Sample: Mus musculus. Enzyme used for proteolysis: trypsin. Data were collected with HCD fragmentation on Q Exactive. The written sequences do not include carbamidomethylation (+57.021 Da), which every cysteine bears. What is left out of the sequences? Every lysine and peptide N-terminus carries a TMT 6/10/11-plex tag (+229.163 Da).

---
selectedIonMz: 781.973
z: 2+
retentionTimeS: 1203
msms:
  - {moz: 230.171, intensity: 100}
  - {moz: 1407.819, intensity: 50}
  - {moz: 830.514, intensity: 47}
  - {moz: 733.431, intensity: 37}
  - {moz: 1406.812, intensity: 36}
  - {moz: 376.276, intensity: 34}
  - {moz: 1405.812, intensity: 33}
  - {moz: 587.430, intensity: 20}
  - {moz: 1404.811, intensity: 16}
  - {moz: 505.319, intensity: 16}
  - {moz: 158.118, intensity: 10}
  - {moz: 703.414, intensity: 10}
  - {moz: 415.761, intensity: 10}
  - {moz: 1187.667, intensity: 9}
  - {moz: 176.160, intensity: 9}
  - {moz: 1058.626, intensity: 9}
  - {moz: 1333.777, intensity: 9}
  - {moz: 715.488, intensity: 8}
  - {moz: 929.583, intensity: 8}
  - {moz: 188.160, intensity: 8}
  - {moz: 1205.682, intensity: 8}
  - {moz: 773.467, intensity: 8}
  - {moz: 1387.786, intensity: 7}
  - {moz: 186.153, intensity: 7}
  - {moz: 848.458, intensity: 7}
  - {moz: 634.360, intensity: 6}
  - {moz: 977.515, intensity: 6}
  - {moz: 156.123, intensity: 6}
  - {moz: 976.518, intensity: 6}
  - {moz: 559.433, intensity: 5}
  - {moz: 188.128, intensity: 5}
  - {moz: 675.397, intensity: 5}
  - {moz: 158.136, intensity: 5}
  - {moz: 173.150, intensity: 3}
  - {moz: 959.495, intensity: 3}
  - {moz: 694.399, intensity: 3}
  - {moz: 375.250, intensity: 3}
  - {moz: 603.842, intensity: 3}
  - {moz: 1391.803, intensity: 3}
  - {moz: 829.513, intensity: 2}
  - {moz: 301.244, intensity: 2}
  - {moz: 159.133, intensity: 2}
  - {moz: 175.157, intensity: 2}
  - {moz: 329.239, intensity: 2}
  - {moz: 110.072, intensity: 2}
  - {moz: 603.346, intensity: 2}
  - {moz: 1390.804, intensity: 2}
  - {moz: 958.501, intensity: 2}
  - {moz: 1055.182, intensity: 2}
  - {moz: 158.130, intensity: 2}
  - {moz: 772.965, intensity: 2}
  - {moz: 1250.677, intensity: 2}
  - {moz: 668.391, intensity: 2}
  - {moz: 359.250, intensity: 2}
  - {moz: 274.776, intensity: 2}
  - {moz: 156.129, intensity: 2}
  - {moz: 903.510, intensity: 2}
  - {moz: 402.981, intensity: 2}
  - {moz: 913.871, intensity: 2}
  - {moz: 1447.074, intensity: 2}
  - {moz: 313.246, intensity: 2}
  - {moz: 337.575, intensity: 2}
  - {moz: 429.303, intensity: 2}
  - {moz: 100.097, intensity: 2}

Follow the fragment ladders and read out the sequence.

Precursor m/z 781.973 at 2+ works out to 1561.931 Da neutral mass.

Starting from water plus a proton (19.018), the y series reads from the C-terminus:
y1 376.276: +357.258 = K(+229.16)
y2 505.319: +129.043 = E
y3 634.360: +129.041 = E
y4 733.431: +99.071 = V
y5 848.458: +115.027 = D
y6 976.518: +128.060 = Q
What remains between the final y ion and the whole peptide (MH+)? 586.42 = K(+229.16) with the terminal +229.16

b ions, from the N-terminus, starting at a proton (1.007):
b1 587.430: +586.423 = K(+229.16) with the terminal +229.16
b2 715.488: +128.058 = Q
b3 830.514: +115.026 = D
b4 929.583: +99.069 = V
b5 1058.626: +129.043 = E
b6 1187.667: +129.041 = E
MH+ less water exceeds the last b ion by 357.26, corresponding to K(+229.16)

The match is KQDVEEK (calculated mass 1561.928 Da).

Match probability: 0.99
Peak assignments:
  230.171 intact tag
  830.514 b3
  733.431 y4
  376.276 y1
  587.430 b1
  505.319 y2
  1187.667 b6
  1058.626 b5
  715.488 b2
  929.583 b4
  773.467 precursor-NH3^2+
  848.458 y5
  634.360 y3
  977.515 y6 isotope
  976.518 y6
  559.433 a1
  959.495 y6-NH3
  958.501 y6-H2O
  772.965 precursor-H2O^2+
  359.250 y1-NH3